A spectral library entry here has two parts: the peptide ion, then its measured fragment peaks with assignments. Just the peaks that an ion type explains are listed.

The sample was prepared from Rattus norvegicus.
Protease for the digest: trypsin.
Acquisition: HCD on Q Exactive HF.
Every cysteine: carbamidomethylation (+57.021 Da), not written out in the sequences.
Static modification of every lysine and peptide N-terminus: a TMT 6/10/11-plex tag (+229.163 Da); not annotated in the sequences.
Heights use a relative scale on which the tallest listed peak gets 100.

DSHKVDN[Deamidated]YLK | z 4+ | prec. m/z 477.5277
110.072=90.7 "Imm-H"
136.076=35.6 "Imm-Y"
230.171=45.5 "intact tag"
285.149=16.7 "b3(2+)"
309.521=13.3 "b4(3+)"
342.543=4.7 "b5(3+)"
345.197=11.7 "b1"
376.276=100.0 "y1"
380.886=17.0 "b6(3+)"
419.229=44.3 "b7(3+)"
432.230=5.6 "b2"
463.777=16.0 "b4(2+)"
489.361=45.7 "y2"
513.312=4.2 "b5(2+)"
570.825=5.0 "b6(2+)"
628.340=48.1 "b7(2+)"
652.426=17.5 "y3"
687.390=4.3 "int KVDN[Deamidated]"
709.873=10.5 "b8(2+)"
767.447=9.5 "y4"
882.475=7.8 "y5"
Certainty: near certain, 99%

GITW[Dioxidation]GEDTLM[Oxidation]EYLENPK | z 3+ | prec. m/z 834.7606
102.055=7.7 "Imm-E"
136.076=56.4 "Imm-Y"
230.171=49.9 "intact tag"
376.276=76.9 "y1"
473.330=100.0 "y2"
501.327=11.6 "b3"
587.372=23.3 "y3"
716.418=26.3 "y4"
719.395=25.6 "b4"
829.490=11.8 "y5"
905.457=8.3 "b6"
992.552=7.6 "y6"
1020.487=7.8 "b7"
1021.489=8.3 "b7 iso1"
1103.512=10.6 "b8-H2O"
1121.546=15.1 "b8"
1234.623=17.0 "b9"
Certainty: very likely, 90%